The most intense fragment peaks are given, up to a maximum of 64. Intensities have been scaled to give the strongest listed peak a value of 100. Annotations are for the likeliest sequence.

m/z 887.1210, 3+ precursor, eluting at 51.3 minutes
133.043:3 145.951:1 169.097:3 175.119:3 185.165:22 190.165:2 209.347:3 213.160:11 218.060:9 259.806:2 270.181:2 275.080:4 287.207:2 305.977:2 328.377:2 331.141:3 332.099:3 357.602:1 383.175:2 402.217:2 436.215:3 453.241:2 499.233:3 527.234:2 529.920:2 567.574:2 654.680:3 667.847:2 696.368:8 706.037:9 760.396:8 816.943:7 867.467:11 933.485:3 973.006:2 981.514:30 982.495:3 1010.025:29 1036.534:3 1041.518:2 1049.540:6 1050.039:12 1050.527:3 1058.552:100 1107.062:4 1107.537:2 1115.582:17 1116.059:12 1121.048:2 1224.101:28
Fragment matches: 133.043 C(cam) immonium | 175.119 y1 | 185.165 a2 | 213.160 b2 | 218.060 GC(cam) internal | 270.181 b3 | 275.080 C(cam)N internal | 331.141 LGC(cam) internal | 332.099 GC(cam)N internal | 383.175 PGPM internal | 696.368 y13 2+ | 760.396 y14 2+ | 816.943 y15 2+ | 867.467 y16 2+ | 973.006 y18-NH3 2+ | 981.514 y18 2+ | 1010.025 y19 2+ | 1049.540 y20-H2O 2+ | 1050.039 y20-NH3 2+ | 1058.552 y20 2+ | 1107.062 y21-NH3 2+ | 1115.582 y21 2+ | 1224.101 y23 2+
Best candidate: VLGC(cam)NPGPMTLQGTNTYLVGTGPRR
Match confidence: 0.90
Formula: C113H187N35O35S2
Calculated monoisotopic mass: 2658.3370 Da
Precursor error: +1.6 ppm
Share of listed intensity explained: 81%
Bonds covered: 11 of 24
Source protein: Endoribonuclease LACTB2 (LACTB2, Q53H82)
Species: Homo sapiens

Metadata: Sample: Homo sapiens. Recorded for this sample: run type: fraction series; material: kidney cortex biopsy, pooled; fraction: gel slice 17. The protease here was trypsin. These spectra were measured on Q Exactive HF.